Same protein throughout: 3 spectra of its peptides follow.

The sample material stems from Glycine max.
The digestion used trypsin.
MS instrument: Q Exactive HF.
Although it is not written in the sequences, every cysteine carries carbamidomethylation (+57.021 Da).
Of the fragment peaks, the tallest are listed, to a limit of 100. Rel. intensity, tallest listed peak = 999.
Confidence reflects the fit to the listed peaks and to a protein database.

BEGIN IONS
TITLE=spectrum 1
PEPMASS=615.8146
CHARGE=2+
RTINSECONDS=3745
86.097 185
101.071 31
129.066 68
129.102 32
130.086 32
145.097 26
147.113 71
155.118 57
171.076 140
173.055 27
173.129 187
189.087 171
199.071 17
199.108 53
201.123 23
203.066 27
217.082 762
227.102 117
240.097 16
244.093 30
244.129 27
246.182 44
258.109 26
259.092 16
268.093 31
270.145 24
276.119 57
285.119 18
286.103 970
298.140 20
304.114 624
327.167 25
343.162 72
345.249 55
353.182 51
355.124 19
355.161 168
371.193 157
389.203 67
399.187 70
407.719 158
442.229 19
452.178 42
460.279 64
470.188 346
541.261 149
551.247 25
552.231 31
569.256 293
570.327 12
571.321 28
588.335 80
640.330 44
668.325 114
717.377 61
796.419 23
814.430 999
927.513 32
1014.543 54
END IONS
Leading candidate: TDSIPEQDVVK
Probability correct: 99%
Fragment assignments:
immonium L/I	86.097
immonium Q	101.071
y1-18	129.102
y1-17	130.086
y1	147.113
internal-SI-28	173.129
a2	189.087
b2-18	199.071
internal-PE-28	199.108
internal-SI	201.123
internal-DS	203.066
b2	217.082
internal-PE	227.102
internal-EQ-18	240.097
internal-QD	244.093
y2	246.182
internal-EQ	258.109
a3	276.119
b3-18	286.103
b3	304.114
internal-QDV	343.162
y3	345.249
internal-PEQ	355.161
b4-18	399.187
y7^2	407.719
internal-QDVV	442.229
y4	460.279
internal-PEQD	470.188
internal-PEQDV	569.256
y5-18	570.327
y5	588.335
internal-PEQDVV	668.325
y6	717.377
y7-18	796.419
y7	814.430
y8	927.513
y9	1014.543

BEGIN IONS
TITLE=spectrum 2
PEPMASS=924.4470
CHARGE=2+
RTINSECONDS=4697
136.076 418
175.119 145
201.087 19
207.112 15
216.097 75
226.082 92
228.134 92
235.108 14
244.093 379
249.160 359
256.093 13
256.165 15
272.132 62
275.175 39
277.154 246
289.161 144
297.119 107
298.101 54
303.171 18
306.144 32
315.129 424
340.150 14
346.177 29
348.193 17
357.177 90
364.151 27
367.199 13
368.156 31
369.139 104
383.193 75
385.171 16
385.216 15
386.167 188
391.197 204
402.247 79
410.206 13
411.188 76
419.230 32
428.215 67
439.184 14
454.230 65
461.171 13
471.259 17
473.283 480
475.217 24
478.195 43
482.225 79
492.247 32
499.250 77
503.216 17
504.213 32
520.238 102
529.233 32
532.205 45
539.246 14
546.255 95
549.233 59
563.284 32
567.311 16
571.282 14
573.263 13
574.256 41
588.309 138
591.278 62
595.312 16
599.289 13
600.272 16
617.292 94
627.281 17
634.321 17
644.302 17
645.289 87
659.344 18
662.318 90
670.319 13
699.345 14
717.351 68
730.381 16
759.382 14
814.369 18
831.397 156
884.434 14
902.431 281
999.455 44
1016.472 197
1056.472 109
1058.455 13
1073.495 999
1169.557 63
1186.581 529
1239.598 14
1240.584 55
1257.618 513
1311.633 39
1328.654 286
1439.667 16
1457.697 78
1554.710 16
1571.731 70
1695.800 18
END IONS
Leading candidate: YLNEAALGNANEDAINR
Probability correct: 99%
Fragment assignments:
immonium Y	136.076
y1	175.119
internal-EA	201.087
internal-NE-28	216.097
internal-NE-18	226.082
internal-LN	228.134
internal-NE	244.093
a2	249.160
internal-AAL	256.165
y2-17	272.132
b2	277.154
y2	289.161
internal-NEA-18	297.119
internal-NEA	315.129
internal-LNE	357.177
y3-17	385.216
internal-NEAA	386.167
b3	391.197
y3	402.247
internal-LNEA	428.215
y4	473.283
a4	492.247
b4-17	503.216
b4	520.238
a5	563.284
y5-17	571.282
b5-18	573.263
b5-17	574.256
y5	588.309
b5	591.278
a6	634.321
b6-18	644.302
b6-17	645.289
b6	662.318
y6-18	699.345
y6	717.351
y7-17	814.369
y7	831.397
y8	902.431
y9-17	999.455
y9	1016.472
y10-17	1056.472
y10	1073.495
y11-17	1169.557
y11	1186.581
y12-18	1239.598
y12-17	1240.584
y12	1257.618
y13-17	1311.633
y13	1328.654
y14	1457.697
y15-17	1554.710
y15	1571.731

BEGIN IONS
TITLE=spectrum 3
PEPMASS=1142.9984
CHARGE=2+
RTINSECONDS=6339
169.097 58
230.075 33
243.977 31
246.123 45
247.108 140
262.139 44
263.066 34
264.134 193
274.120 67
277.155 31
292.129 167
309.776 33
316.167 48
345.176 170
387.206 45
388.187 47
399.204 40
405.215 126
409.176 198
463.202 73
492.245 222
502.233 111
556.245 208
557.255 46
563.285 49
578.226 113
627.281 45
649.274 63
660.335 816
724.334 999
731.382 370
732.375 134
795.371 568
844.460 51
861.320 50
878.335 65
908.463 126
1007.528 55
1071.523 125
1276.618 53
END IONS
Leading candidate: QYLDNNM(+15.99)DGFYIAPAFM(+15.99)DK
Probability correct: 99%
Fragment assignments:
internal-AP	169.097
internal-DN	230.075
y2	262.139
a2	264.134
b2-18	274.120
internal-YL	277.155
b2	292.129
internal-PAF	316.167
y3-64	345.176
b3-18	387.206
b3-17	388.187
b3	405.215
y3	409.176
internal-PAFM(+15.99)	463.202
y4-64	492.245
b4-18	502.233
y4	556.245
y5-64	563.285
internal-PAFM(+15.99)D	578.226
y5	627.281
y6-64	660.335
y6	724.334
y7	795.371
y8-64	844.460
b7-17	878.335
y8	908.463
y9	1071.523

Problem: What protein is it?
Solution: Ribulose bisphosphate carboxylase/oxygenase activase, chloroplastic (RCA11, D4N5G3).

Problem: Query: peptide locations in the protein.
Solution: QYLDNNMDGFYIAPAFMDK (127-145), TDSIPEQDVVK (327-337), YLNEAALGNANEDAINR (421-437).

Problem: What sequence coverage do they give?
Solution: Sequence coverage: 47/443 residues, 11%.